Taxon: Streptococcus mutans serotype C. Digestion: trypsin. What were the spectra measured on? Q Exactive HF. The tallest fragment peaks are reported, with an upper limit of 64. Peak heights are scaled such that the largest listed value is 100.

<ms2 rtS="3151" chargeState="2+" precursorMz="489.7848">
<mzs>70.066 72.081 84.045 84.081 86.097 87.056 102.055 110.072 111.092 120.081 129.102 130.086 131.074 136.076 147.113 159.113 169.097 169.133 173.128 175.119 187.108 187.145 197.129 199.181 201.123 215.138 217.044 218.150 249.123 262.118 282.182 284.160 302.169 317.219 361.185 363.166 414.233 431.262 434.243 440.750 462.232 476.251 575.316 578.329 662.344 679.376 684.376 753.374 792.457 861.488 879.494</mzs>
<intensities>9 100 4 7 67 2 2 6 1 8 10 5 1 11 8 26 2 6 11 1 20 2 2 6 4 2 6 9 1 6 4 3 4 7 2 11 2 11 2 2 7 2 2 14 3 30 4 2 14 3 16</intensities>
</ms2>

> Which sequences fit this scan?
1) VSLTFNVAK, 0.99

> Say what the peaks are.
| m/z | ion |
|---|---|
| 72.08 | immonium V |
| 84.08 | immonium K-NH3 |
| 86.10 | immonium L/I |
| 87.06 | immonium N |
| 120.08 | immonium F |
| 129.10 | y1-H2O |
| 130.09 | y1-NH3 |
| 147.11 | y1 |
| 159.11 | a2 |
| 169.10 | b2-H2O |
| 187.11 | b2 |
| 187.15 | int(LT-CO) |
| 197.13 | int(LT-H2O) |
| 201.12 | y2-NH3 |
| 215.14 | int(LT) |
| 218.15 | y2 |
| 249.12 | int(TF) |
| 262.12 | int(FN) |
| 282.18 | b3-H2O |
| 284.16 | int(SLT-H2O) |
| 302.17 | int(SLT) |
| 317.22 | y3 |
| 361.19 | int(FNV) |
| 363.17 | int(TFN) |
| 414.23 | y4-NH3 |
| 431.26 | y4 |
| 462.23 | int(TFNV) |
| 476.25 | int(LTFN) |
| 578.33 | y5 |
| 662.34 | b6 |
| 679.38 | y6 |
| 792.46 | y7 |
| 861.49 | y8-H2O |
| 879.49 | y8 |